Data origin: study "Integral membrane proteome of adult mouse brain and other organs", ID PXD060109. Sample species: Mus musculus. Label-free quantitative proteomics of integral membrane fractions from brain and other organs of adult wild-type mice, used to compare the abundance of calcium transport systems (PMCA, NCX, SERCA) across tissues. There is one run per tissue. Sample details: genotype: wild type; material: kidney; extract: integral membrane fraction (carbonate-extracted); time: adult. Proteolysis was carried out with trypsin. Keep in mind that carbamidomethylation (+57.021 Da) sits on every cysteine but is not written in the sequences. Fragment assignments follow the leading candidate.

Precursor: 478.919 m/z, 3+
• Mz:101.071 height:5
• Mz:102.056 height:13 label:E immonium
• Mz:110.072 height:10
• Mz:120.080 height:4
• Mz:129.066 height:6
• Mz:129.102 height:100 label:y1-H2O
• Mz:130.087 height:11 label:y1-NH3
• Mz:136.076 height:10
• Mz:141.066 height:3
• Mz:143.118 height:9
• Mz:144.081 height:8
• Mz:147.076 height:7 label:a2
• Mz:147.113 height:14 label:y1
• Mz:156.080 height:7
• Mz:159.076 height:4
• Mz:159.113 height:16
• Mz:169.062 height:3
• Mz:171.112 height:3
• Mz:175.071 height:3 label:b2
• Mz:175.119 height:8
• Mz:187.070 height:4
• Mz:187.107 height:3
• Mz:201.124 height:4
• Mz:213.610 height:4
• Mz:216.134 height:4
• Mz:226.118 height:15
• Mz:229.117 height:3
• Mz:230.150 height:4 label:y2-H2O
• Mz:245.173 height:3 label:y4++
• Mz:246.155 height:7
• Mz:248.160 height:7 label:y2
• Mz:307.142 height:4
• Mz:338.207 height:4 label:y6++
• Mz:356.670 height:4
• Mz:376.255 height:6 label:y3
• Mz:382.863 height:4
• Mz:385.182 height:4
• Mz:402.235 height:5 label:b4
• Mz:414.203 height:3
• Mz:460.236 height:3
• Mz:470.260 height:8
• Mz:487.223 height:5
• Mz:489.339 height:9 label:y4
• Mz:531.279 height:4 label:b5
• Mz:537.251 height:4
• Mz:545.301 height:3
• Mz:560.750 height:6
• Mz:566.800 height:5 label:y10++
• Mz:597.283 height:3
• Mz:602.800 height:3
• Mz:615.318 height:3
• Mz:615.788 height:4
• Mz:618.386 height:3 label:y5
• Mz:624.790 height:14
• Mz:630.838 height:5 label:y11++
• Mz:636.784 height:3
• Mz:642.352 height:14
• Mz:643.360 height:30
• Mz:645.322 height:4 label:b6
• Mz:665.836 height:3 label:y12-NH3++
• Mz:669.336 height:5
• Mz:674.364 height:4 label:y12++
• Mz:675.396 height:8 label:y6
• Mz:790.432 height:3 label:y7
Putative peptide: SSKVENDGELKTK
Confidence: firm, 99%
Competing matches: none
Formula: C59H103N17O24
Theoretical neutral mass: 1433.7362 Da
Cleavages seen: 12 of 12
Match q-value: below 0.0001
Measured neutral mass: 1433.735 Da